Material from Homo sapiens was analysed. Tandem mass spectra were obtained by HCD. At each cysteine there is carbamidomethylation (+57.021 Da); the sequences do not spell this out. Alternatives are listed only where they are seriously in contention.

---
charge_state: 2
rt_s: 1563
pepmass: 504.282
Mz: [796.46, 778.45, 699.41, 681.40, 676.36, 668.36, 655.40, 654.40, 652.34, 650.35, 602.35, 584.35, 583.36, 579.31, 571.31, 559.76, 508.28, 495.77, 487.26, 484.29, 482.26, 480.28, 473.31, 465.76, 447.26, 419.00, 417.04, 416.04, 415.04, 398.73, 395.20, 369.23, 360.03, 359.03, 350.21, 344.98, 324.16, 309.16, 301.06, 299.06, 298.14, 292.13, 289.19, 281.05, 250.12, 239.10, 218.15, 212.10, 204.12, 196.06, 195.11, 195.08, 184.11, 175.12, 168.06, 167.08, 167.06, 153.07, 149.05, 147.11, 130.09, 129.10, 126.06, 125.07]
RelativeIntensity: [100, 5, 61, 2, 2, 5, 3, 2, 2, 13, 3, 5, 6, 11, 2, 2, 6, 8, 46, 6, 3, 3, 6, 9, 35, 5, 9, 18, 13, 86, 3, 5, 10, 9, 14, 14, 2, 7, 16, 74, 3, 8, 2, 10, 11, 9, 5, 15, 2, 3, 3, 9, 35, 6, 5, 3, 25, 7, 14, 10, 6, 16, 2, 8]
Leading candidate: NPPPEALAAK
Confidence: 0.99
Mods: none | Formula: C45H74N12O14 | Share of listed intensity explained: 55% | Cleavages seen: 8 of 9 | Neutral mass: 1006.549 Da
Explained peaks:
- 129.10: y1-H2O
- 130.09: y1-NH3
- 147.11: y1
- 184.11: a2
- 195.08: b2-NH3
- 195.11: int. PP
- 212.10: b2
- 218.15: y2
- 289.19: y3
- 292.13: b3-NH3
- 298.14: int. PEA
- 309.16: b3
- 324.16: int. PPE
- 350.21: y7++
- 395.20: int. PPEA
- 398.73: y8++
- 447.26: y9++
- 473.31: y5
- 482.26: int. PEALA
- 495.77: parent-NH3++
- 508.28: int. PPEAL
- 579.31: int. PPEALA
- 584.35: y6-H2O
- 602.35: y6
- 681.40: y7-H2O
- 699.41: y7
- 778.45: y8-H2O
- 796.46: y8